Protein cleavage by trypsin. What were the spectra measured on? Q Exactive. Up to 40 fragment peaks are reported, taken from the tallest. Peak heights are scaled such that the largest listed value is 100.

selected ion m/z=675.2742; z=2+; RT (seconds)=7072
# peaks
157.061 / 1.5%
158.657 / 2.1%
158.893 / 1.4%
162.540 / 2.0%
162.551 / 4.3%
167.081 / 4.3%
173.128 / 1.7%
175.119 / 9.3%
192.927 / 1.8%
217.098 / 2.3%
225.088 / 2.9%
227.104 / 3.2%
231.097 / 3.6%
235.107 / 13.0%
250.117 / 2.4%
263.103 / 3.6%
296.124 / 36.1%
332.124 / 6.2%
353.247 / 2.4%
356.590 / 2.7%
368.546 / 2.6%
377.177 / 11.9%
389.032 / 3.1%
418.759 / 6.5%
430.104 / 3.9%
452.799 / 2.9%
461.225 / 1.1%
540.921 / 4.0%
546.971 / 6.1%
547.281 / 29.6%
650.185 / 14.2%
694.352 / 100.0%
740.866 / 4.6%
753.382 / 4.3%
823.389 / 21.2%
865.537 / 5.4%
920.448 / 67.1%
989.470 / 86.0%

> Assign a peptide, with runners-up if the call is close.
DFS(+79.97)PEFGLSDR
Reliability: almost certain
Other candidates: -

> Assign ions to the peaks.
y1 at 175.119, internal PE at 227.104, a2 at 235.107, b2 at 263.103, b3-H3PO4 at 332.124, y3 at 377.177, b3 at 430.104, y5 at 547.281, y6 at 694.352, y7 at 823.389, y8 at 920.448, y9-H3PO4 at 989.470

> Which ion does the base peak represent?
The peak at m/z 694.352 comes from y6, that is, the last 6 residues (FGLSDR), charge 1+.